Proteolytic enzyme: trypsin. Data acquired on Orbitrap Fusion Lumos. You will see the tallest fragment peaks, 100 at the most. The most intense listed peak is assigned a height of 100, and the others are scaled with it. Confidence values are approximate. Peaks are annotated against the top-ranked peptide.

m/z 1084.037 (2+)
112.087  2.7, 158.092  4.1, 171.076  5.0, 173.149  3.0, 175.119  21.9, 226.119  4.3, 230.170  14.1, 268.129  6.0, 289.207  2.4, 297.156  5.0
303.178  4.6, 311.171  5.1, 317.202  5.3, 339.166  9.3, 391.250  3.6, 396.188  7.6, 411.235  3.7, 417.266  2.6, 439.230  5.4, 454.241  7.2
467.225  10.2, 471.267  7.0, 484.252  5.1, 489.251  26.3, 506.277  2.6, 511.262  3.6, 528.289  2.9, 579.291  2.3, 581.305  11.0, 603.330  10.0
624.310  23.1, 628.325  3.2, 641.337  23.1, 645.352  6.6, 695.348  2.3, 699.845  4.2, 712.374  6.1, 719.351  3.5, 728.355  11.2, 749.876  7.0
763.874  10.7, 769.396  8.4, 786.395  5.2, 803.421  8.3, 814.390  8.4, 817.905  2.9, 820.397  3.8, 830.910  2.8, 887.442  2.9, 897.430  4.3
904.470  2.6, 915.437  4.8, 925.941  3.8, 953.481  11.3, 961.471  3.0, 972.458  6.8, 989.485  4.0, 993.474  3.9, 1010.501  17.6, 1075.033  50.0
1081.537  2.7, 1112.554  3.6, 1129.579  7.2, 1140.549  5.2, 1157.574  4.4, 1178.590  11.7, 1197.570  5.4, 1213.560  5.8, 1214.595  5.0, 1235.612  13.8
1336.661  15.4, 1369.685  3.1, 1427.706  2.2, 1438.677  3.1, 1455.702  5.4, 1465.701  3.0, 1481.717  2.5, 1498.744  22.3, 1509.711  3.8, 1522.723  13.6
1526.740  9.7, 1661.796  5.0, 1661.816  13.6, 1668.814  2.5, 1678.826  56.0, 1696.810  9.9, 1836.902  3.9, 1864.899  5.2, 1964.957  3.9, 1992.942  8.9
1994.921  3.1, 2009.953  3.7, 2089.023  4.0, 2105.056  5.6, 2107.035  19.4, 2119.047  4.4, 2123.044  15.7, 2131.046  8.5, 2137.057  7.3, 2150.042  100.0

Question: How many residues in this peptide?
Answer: Length: 22 residues.

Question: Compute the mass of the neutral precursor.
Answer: By the relation M = (m/z − 1.00728) × 2, M is 2166.059 Da.

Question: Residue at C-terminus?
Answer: R, that is, arginine.

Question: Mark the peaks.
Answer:
y19	1678.83
parent-H2O 2+	1075.03
b3	489.25
y7	641.34
y7-NH3	624.31
a15	1498.74
y1	175.12
y12	1010.50
y16	1336.66
tag ion	230.17
y15	1235.61
y18	1522.72
y14	1178.59
y11	953.48
b14 2+	728.36
b15 2+	763.87
int(PAGPSG)	467.23
b17	1696.81
b15	1526.74
int(AP[+15.9949]GP)	339.17
b21	1992.94
b6-NH3	814.39
y9	769.40
int(P[+15.9949]GPAG)	396.19
a10	1129.58
y5-NH3	454.24
y5	471.27
b8-NH3	972.46
b4	645.35
y8	712.37
int(P[+15.9949]GP)	268.13
b14	1455.70
b11-NH3	1197.57
b1	317.20
b10-NH3	1140.55
b19	1864.90
int(PAGA)	297.16
b11	1214.60
y19-NH3	1661.80
int(P[+15.9949]G)	171.08
b7-NH3	915.44
y3	303.18
b10	1157.57
b18 2+	897.43
int(GPA)	226.12
b13 2+	699.85
y1-NH3	158.09
b8	989.49
a19	1836.90
a21	1964.96
y12-NH3	993.47
b16 2+	820.40
y21 2+	925.94
b15-NH3	1509.71
y6-NH3	511.26
b14-H2O 2+	719.35
b4-NH3	628.33
b14-NH3	1438.68
y17	1465.70
b20 2+	961.47
y6	528.29
y19-H2O 2+	830.91
y13	1081.54
immonium R-NH3	112.09
a17	1668.81
a1	289.21
y8-NH3	695.35
a14	1427.71

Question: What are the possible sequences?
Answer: [+229.1629]-SGDRGETGPAGPSGAP[+15.9949]GPAGAR (90%)